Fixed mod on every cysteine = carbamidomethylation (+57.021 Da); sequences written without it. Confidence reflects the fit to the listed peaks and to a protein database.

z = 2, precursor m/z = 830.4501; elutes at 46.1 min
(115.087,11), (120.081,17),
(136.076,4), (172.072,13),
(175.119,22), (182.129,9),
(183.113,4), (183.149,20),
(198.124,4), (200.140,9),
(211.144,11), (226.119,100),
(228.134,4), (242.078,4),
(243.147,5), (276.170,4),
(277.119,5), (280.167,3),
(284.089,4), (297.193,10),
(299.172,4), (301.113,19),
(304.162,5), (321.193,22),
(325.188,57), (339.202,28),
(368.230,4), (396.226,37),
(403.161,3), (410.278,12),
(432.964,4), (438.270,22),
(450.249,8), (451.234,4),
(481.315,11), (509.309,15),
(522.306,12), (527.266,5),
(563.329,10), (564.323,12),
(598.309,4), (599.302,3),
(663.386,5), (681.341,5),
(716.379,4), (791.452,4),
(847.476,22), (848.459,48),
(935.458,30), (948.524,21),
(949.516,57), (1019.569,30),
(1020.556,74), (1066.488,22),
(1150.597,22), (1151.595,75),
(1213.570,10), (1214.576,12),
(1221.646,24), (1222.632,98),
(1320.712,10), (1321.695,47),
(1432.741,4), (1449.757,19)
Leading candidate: LPQVAMATGQVLFQ[+0.9840]R
Confidence in the match: near certain, 99%
Molecular formula: C74H122N20O21S; Neutral mass: 1658.886 Da; Order taken from the database: L1-P2
Identified fragments: 120.081 (imm F); 175.119 (y1); 183.149 (a2); 198.124 (int PQ-28); 200.140 (int QV-28); 211.144 (b2); 226.119 (int PQ); 228.134 (int QV); 277.119 (int FQ[+0.9840]); 299.172 (int QVA); 304.162 (y2); 321.193 (b3-18); 325.188 (int PQV); 339.202 (b3); 396.226 (int PQVA); 410.278 (a4); 438.270 (b4); 451.234 (y3); 481.315 (a5); 509.309 (b5); 527.266 (int PQVAM); 564.323 (y4); 663.386 (y5); 716.379 (y13-18(2+)); 791.452 (y6); 848.459 (y7); 949.516 (y8); 1020.556 (y9); 1151.595 (y10); 1222.632 (y11); 1321.695 (y12); 1432.741 (y13-17); 1449.757 (y13)

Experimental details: Organism(s): Homo sapiens. The proteins had been digested by trypsin. Fragmentation technique: HCD.